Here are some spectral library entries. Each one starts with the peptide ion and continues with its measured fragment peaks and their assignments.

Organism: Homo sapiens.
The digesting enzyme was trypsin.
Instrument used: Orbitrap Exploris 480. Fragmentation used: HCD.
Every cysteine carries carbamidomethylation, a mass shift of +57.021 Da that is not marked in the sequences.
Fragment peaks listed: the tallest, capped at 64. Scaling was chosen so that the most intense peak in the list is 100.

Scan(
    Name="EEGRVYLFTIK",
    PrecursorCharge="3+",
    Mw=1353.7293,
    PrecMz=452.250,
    ms2={
    120.081: (14, "imm F"),
    124.112: 3,
    129.102: (3, "y1-H2O"),
    130.086: (4, "y1-NH3"),
    133.065: 4,
    136.076: (20, "imm Y"),
    147.113: (8, "y1"),
    149.071: 5,
    161.013: 3,
    193.138: 3,
    201.123: 16,
    209.946: 3,
    227.296: 100,
    227.606: (4, "b4-H2O^2"),
    229.118: 4,
    231.098: (3, "a2"),
    233.165: 4,
    235.015: 5,
    241.105: 5,
    243.146: 4,
    260.197: (5, "y2"),
    261.160: 3,
    280.000: 4,
    287.175: 6,
    326.139: 3,
    339.208: 4,
    344.198: 4,
    344.675: 3,
    352.195: 2,
    361.244: (6, "y3"),
    371.608: 3,
    379.549: 3,
    381.061: 5,
    405.202: 15,
    414.164: 3,
    434.192: 6,
    490.301: (4, "y4-H2O"),
    508.312: (14, "y4"),
    525.278: 7,
    530.340: 5,
    548.830: (7, "y9^2"),
    553.274: (12, "b5-H2O"),
    577.374: 4,
    613.351: (3, "y10^2"),
    613.852: (4, "y10^2 iso1"),
    621.398: (6, "y5"),
    677.410: 6,
    716.338: (15, "b6-H2O"),
    723.082: 3,
    1028.171: 3,
    1132.696: 2,
    1151.069: 3
}
)
P(correct): 0.99

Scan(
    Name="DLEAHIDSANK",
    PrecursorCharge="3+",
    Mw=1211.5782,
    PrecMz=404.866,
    ms2={
    120.081: 14,
    127.120: 3,
    129.102: (13, "y1-H2O"),
    130.065: 5,
    130.086: (7, "y1-NH3"),
    131.082: (5, "y2^2"),
    135.083: 3,
    136.188: 3,
    138.870: 3,
    143.118: 4,
    147.113: (8, "y1"),
    157.598: 4,
    159.091: 7,
    173.129: 10,
    181.839: 3,
    183.112: 5,
    201.123: (49, "a2"),
    201.227: 3,
    204.134: 14,
    226.119: 4,
    227.289: 4,
    227.296: 100,
    229.119: (4, "b2"),
    263.832: 3,
    267.109: 3,
    275.363: 3,
    289.393: 3,
    319.161: 4,
    320.135: (4, "internal-EAH-H2O"),
    323.963: 3,
    325.230: 4,
    338.145: (4, "internal-EAH"),
    370.187: 3,
    384.194: 3,
    386.809: 4,
    392.701: (10, "y7^2"),
    419.225: (4, "y4"),
    420.209: 6,
    428.219: (5, "y8^2"),
    472.216: 14,
    480.803: 3,
    483.735: (11, "y9-H2O^2"),
    492.741: (15, "y9^2"),
    528.758: 4,
    534.253: (5, "y5"),
    538.262: 4,
    567.222: 4,
    570.803: 4,
    572.274: 9,
    608.340: 6,
    609.299: 6,
    647.334: (4, "y6"),
    677.324: 4,
    700.890: 3,
    728.827: 3,
    806.368: 5,
    930.081: 3,
    954.376: 3,
    960.299: 3,
    1025.534: 3,
    1081.945: 4,
    1128.602: 3
}
)
P(correct): 0.99

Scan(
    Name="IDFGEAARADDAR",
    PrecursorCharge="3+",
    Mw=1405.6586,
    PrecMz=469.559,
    ms2={
    120.081: (26, "imm F"),
    120.083: 2,
    129.102: 4,
    130.086: 2,
    136.076: 6,
    147.113: 3,
    157.133: 5,
    158.092: (2, "y1-NH3"),
    168.102: 3,
    175.119: (18, "y1"),
    183.113: 10,
    183.149: 2,
    184.169: 2,
    185.128: 2,
    187.071: (2, "internal-GE"),
    187.107: 2,
    199.144: 2,
    201.123: (22, "a2"),
    205.097: (3, "internal-FG"),
    227.293: 25,
    227.301: 10,
    229.118: (25, "b2"),
    229.130: (3, "y2-NH3"),
    235.108: (5, "internal-DF-CO"),
    246.156: (99, "y2"),
    258.108: (3, "internal-GEA"),
    263.102: (2, "internal-DF"),
    302.196: 2,
    305.161: 2,
    320.124: (2, "internal-DFG"),
    334.139: (1, "internal-FGE"),
    361.183: (10, "y3"),
    371.196: 3,
    387.696: (3, "y7^2"),
    423.215: (11, "y8^2"),
    434.219: 2,
    451.163: 2,
    452.229: 4,
    464.228: 2,
    487.736: (4, "y9^2"),
    516.246: (35, "y10^2"),
    516.271: 2,
    547.247: (2, "y5"),
    580.775: (2, "y11-H2O^2"),
    589.781: (100, "y11^2"),
    590.327: 2,
    600.273: 2,
    622.323: 2,
    625.318: 2,
    638.289: (8, "y12-H2O^2"),
    647.294: (98, "y12^2"),
    728.373: 3,
    729.316: 2,
    736.399: 2,
    753.382: 4,
    757.358: (2, "y7-NH3"),
    786.337: 9,
    792.426: 2,
    818.379: 3,
    828.396: (3, "y8-NH3"),
    933.405: 35,
    1014.460: (3, "y10-NH3"),
    1030.422: 2,
    1048.432: 29
}
)
P(correct): 0.99

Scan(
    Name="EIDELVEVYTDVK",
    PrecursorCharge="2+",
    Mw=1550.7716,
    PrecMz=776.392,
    ms2={
    120.081: 4,
    127.979: 2,
    129.102: (2, "y1-H2O"),
    131.401: 2,
    131.715: 1,
    133.065: 4,
    136.076: (3, "imm Y"),
    145.386: 1,
    147.113: (2, "y1"),
    156.309: 1,
    175.119: 2,
    176.254: 2,
    179.758: 2,
    185.128: 4,
    185.165: 2,
    197.129: 4,
    201.123: 2,
    213.160: 2,
    215.139: (15, "a2"),
    225.123: (4, "b2-H2O"),
    225.699: 1,
    227.296: 100,
    227.302: 6,
    243.134: (5, "b2"),
    245.077: 9,
    246.181: (2, "y2"),
    263.583: 1,
    330.131: 2,
    340.150: (6, "b3-H2O"),
    358.161: (4, "b3"),
    361.208: (2, "y3"),
    401.009: 1,
    462.256: (5, "y4"),
    469.193: (6, "b4-H2O"),
    487.203: (5, "b4"),
    561.949: 2,
    580.298: 2,
    582.276: (3, "b5-H2O"),
    586.272: 4,
    600.288: (3, "b5"),
    625.319: (4, "y5"),
    676.803: 3,
    699.357: (2, "b6"),
    724.389: (4, "y6"),
    724.669: 2,
    770.481: 2,
    770.817: 2,
    792.054: 2,
    805.443: 2,
    829.032: 1,
    840.961: 3,
    853.429: (16, "y7"),
    891.484: 5,
    905.201: 2,
    940.545: 3,
    952.497: (13, "y8"),
    964.768: 2,
    998.531: 4,
    1024.501: 2,
    1029.458: 2,
    1065.582: (6, "y9"),
    1182.647: 5,
    1191.563: 2,
    1194.623: (3, "y10")
}
)
P(correct): 0.99

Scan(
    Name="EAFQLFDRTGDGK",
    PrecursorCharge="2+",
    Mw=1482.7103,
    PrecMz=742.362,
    ms2={
    120.081: (21, "imm F"),
    129.102: (3, "y1-H2O"),
    134.599: 4,
    147.113: (4, "y1"),
    149.045: 10,
    165.102: 5,
    167.055: 8,
    173.092: (9, "a2"),
    183.076: (5, "b2-H2O"),
    201.087: (11, "b2"),
    204.134: (27, "y2"),
    213.033: 36,
    221.084: 4,
    223.167: 3,
    227.236: 3,
    227.295: 100,
    227.302: 10,
    229.671: 3,
    239.095: 5,
    271.463: 3,
    276.134: 16,
    281.051: 11,
    299.062: 37,
    300.061: 20,
    330.145: (5, "b3-H2O"),
    333.807: 4,
    341.018: 4,
    344.977: 4,
    347.171: (7, "internal-AFQ"),
    348.155: (7, "b3"),
    355.070: 4,
    356.071: 5,
    359.029: 15,
    365.183: 4,
    415.036: 6,
    416.037: 12,
    458.204: (7, "b4-H2O"),
    467.027: 5,
    476.213: (6, "b4"),
    486.984: 12,
    504.996: 4,
    544.276: 4,
    571.284: (4, "b5-H2O"),
    624.804: 4,
    633.331: (10, "y6"),
    636.852: 6,
    642.322: (15, "y11^2"),
    657.499: 4,
    659.052: 4,
    661.044: 4,
    668.837: (4, "y12-H2O^2"),
    677.841: (7, "y12^2"),
    689.996: 10,
    733.356: (42, "precursor-H2O^2"),
    737.369: 4,
    748.359: (9, "y7"),
    829.715: 4,
    895.427: (44, "y8"),
    1008.511: (26, "y9"),
    1080.508: 5,
    1119.541: (6, "y10-NH3"),
    1124.472: 4,
    1136.569: (13, "y10"),
    1157.125: 5
}
)
P(correct): 0.99

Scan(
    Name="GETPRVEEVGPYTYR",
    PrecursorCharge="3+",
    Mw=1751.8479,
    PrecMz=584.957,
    ms2={
    120.081: 13,
    127.087: (13, "internal-GP-CO"),
    129.102: 10,
    130.086: 6,
    136.076: (16, "imm Y"),
    141.066: 14,
    147.113: 9,
    155.082: (15, "internal-GP"),
    159.076: (27, "a2"),
    173.129: 12,
    175.119: (17, "y1"),
    187.071: (50, "b2"),
    201.123: (7, "internal-VE-CO"),
    212.103: 7,
    227.290: 15,
    227.298: 70,
    229.118: (5, "internal-VE"),
    230.114: 11,
    233.129: 9,
    276.156: 8,
    286.177: 6,
    288.119: (9, "b3"),
    300.117: 9,
    315.203: 6,
    325.187: 12,
    338.182: (6, "y2"),
    341.172: (6, "y5-H2O^2"),
    343.198: 6,
    350.177: (83, "y5^2"),
    356.179: 11,
    378.688: (23, "y6^2"),
    439.230: (28, "y3"),
    440.712: (11, "b8-H2O^2"),
    449.717: (5, "b8^2"),
    457.228: (12, "internal-VEEV"),
    471.725: 8,
    476.249: 9,
    485.254: 8,
    563.240: 6,
    567.275: 6,
    602.294: (45, "y4"),
    611.315: (9, "internal-PRVEE"),
    699.346: (79, "y5"),
    710.382: (6, "internal-PRVEEV"),
    712.365: 10,
    724.370: (7, "y12-H2O^2"),
    724.871: (9, "y12-H2O^2 iso1"),
    733.375: (54, "y12^2"),
    733.877: (60, "y12^2 iso1"),
    756.368: (100, "y6"),
    761.885: 9,
    769.385: (10, "b7"),
    776.846: 12,
    783.898: (46, "y13^2"),
    784.400: (49, "y13^2 iso1"),
    855.435: (8, "y7"),
    868.453: 9,
    870.432: (9, "a8"),
    880.417: (15, "b8-H2O"),
    898.427: (80, "b8"),
    969.500: (10, "a9"),
    984.479: (6, "y8"),
    997.495: (24, "b9"),
    1054.517: (32, "b10")
}
)
P(correct): 0.99